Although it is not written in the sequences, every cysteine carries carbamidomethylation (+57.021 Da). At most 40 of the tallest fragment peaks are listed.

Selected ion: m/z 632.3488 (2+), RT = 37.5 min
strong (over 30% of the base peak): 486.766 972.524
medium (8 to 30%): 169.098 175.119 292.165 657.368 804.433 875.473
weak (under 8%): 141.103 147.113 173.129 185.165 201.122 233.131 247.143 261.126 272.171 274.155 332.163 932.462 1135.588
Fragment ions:
  175.119 y1
  272.171 y2
  657.368 y6
  804.433 y7
  875.473 y8
  972.524 y9
  486.766 y9++
  1135.588 y10
  292.165 b2
  274.155 b2-H2O
  141.103 internal PA-CO
  169.098 internal PA
  332.163 internal YPA
Top candidate: KYPAFGNLTPR, firm, 99%
Modifications: none | Elemental formula: C59H90N16O15 | Precursor error: +4.7 ppm | Intensity explained: 91% | Bond coverage: 7 of 10 | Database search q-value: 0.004 | Precursor neutral mass: 1262.683 Da | Order not shown by the fragments: G6-T9

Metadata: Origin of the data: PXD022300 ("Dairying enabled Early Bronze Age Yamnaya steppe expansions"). The sample: organism: Homo sapiens; material: dental calculus (ancient). The peptides result from digestion with trypsin. Instrument of acquisition: Q Exactive HF.